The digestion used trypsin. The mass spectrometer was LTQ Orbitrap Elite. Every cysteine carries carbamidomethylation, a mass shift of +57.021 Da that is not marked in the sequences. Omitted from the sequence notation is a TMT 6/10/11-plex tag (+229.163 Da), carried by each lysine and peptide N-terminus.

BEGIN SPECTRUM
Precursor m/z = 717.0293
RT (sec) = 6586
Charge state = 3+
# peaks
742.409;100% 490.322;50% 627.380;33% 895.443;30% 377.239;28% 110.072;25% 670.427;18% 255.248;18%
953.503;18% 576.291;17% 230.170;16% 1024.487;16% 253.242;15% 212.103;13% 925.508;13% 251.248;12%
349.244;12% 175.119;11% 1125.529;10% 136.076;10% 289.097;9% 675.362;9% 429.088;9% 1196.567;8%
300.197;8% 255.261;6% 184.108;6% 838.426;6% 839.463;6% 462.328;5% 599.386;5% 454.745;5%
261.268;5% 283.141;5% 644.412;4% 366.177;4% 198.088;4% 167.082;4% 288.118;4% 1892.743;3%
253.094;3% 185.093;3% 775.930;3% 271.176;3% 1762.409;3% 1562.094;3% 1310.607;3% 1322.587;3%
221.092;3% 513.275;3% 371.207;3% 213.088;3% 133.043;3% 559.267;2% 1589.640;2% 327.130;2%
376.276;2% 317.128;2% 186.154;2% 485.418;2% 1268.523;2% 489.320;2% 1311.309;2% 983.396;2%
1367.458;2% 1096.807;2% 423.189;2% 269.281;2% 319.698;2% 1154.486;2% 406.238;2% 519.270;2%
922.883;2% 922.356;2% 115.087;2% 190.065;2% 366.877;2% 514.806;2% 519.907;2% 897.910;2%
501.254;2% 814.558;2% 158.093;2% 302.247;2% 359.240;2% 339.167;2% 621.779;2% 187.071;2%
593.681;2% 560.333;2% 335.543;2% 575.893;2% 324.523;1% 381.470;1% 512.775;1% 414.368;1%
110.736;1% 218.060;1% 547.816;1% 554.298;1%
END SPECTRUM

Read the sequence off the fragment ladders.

Charge 3+ and m/z 717.0293 put the neutral mass of the precursor at 2148.066 Da.

y series, read from the C-terminus, starting from water plus a proton (19.018):
y1 175.119: +156.101 = R
y3 359.240: +184.121 = a gap that fits A + L/I (order open)
y4 519.270: +160.030 = C(+57.02)
y5 576.291: +57.021 = G
y6 675.362: +99.071 = V
y7 838.426: +163.064 = Y
y8 895.443: +57.017 = G
y9 1024.487: +129.044 = E
y10 1125.529: +101.042 = T
y11 1196.567: +71.038 = A
y12 1310.607: +114.040 = N
Remaining mass between the last y ion and MH+: 838.47 = a gap that this step does not resolve

The b ladder begins at 1.007 (a proton) and is read from the N-terminus:
b1 377.239: +376.232 = F with the terminal +229.16
b2 490.322: +113.083 = L/I
b3 627.380: +137.058 = H
b4 742.409: +115.029 = D
b5 839.463: +97.054 = P
b6 953.503: +114.040 = N

What the steps support is FLHDPNATEGYVGC[184.121]R; they leave the rest open. Mass does not tell L from I, so L stands for either.

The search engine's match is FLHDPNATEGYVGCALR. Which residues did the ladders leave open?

Gap 184.121 -> AL (184.121)
The whole peptide comes to 2148.063 Da, against 2148.066 measured.

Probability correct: 99%
Fragment ions: immonium H at 110.072, immonium C(cam) at 133.043, immonium Y at 136.076, y1-NH3 at 158.093, y1 at 175.119, PN-CO internal at 184.108, DP-CO internal at 185.093, EG internal at 187.071, GC-CO internal at 190.065, PN internal at 212.103, DP internal at 213.088, GC internal at 218.060, GY internal at 221.092, tag ion at 230.170, HD internal at 253.094, y2-NH3 at 271.176, PNA internal at 283.141, TEG internal at 288.118, GCA internal at 289.097, VGC internal at 317.128, DPN internal at 327.130, a1 at 349.244, y3 at 359.240, LHD internal at 366.177, b1 at 377.239, a2 at 462.328, b2 at 490.322, b7++ at 512.775, y4 at 519.270, y5-NH3 at 559.267, y5 at 576.291, a3 at 599.386, b3 at 627.380, y6 at 675.362, b4 at 742.409, y7 at 838.426, b5 at 839.463, y8 at 895.443, a6 at 925.508, b6 at 953.503, y9 at 1024.487, y10 at 1125.529, y11 at 1196.567, y12 at 1310.607